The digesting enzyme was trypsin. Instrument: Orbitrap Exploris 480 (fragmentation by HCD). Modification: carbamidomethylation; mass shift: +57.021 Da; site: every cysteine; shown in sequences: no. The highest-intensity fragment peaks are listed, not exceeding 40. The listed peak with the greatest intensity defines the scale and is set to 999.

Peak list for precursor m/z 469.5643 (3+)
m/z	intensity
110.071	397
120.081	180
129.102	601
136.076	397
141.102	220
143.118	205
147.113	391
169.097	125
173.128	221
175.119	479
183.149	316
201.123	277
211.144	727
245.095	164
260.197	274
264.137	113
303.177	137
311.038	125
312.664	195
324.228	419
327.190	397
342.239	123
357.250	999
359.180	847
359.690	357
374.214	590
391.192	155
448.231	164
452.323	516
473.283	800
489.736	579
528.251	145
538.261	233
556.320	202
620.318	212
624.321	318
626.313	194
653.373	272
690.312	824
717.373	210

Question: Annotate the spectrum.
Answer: y(1) = 175.119, y(2) = 303.177, y(3) = 374.214, y(4) = 473.283, y(5) = 620.318, y(6) = 717.373, b(6) = 690.312, y(5)-CH4SO = 556.320, y(6)-CH4SO = 653.373, b(2)-NH3 = 211.144, b(6)-CH4SO = 626.313, prec-CH4SO^3 = 448.231

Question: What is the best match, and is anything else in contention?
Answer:
1. KVEM[Oxidation]ADPM[Oxidation]VAQR: 99%